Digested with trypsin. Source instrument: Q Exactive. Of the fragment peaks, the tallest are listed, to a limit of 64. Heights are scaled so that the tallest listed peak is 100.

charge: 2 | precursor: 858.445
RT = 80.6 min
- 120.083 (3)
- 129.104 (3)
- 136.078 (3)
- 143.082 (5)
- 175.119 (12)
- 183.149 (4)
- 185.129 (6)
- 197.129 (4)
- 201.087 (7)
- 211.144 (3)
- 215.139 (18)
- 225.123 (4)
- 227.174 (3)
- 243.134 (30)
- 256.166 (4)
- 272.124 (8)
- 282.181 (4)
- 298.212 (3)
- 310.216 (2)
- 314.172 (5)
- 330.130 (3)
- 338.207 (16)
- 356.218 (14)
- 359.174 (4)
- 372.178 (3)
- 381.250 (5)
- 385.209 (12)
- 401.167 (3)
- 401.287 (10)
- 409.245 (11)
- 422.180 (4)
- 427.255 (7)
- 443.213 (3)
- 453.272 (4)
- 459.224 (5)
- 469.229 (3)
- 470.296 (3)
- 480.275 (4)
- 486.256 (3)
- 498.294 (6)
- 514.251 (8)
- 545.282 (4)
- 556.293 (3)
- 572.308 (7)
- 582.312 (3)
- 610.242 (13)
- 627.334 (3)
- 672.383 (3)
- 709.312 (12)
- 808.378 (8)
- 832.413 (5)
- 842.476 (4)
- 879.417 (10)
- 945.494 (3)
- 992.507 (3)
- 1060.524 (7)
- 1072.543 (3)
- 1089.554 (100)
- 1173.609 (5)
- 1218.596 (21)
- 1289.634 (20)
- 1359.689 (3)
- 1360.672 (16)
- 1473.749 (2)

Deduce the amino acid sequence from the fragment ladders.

Converting the precursor at m/z 858.445 (2+) to neutral mass gives 1714.875 Da.

Take water plus a proton (19.018) as the start and read the y series from the C-terminus:
y1 175.119: +156.101 = R
y3 422.180: +247.061 = a gap that fits C(+57.02) + S (order open)
y5 610.242: +188.062 = a gap that fits G + M, or S + T (order open)
y6 709.312: +99.070 = V
y7 808.378: +99.066 = V
y8 879.417: +71.039 = A
y9 992.507: +113.090 = L/I
y10 1089.554: +97.047 = P
y11 1218.596: +129.042 = E
y12 1289.634: +71.038 = A
y13 1360.672: +71.038 = A
y14 1473.749: +113.077 = L/I
Whole peptide (MH+) minus the last y ion: 242.13 = a gap that fits E + L/I, or K + N (order open)

Series: b; read from: N-terminus; start: a proton (1.007):
b2 243.134: +242.127 = a gap that fits E + L/I, or K + N (order open)
b3 356.218: +113.084 = L/I
b4 427.255: +71.037 = A
b5 498.294: +71.039 = A
b6 627.334: +129.040 = E

Putting the steps together: [242.127]LAAEPLAVV[188.062][247.061]R. This is not a full sequence. Mass does not tell L from I, so L stands for either.

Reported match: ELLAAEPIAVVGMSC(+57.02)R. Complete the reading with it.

The gap of 242.127 is EL, calculated 242.127.
The gap of 188.062 is GM, calculated 188.062.
The gap of 247.061 is SC(+57.02), calculated 247.063.
Calculated mass 1714.875 Da; observed 1714.875 Da.

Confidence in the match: very high
Assignments:
m/z 143.082: int AA
m/z 175.119: y1
m/z 183.149: int PI-CO
m/z 185.129: int LA
m/z 201.087: int AE
m/z 211.144: int PI
m/z 215.139: a2
m/z 225.123: b2-H2O
m/z 227.174: int LL
m/z 243.134: b2
m/z 256.166: int LAA
m/z 272.124: int AAE
m/z 282.181: int PIA
m/z 298.212: int LLA
m/z 338.207: b3-H2O
m/z 356.218: b3
m/z 381.250: int PIAV
m/z 385.209: int LAAE
m/z 409.245: b4-H2O
m/z 422.180: y3
m/z 427.255: b4
m/z 470.296: a5
m/z 498.294: b5
m/z 545.282: y10 2+
m/z 610.242: y5
m/z 627.334: b6
m/z 709.312: y6
m/z 808.378: y7
m/z 879.417: y8
m/z 992.507: y9
m/z 1089.554: y10
m/z 1218.596: y11
m/z 1289.634: y12
m/z 1360.672: y13
m/z 1473.749: y14
Likely co-fragmented peptide: VMQWIDIC(+57.02)GAVAAQR (2+, m/z 859.43): b3 359.174, y7 672.383, y8 832.413, y9 945.494, y10 1060.524, y11 1173.609, y12 1359.689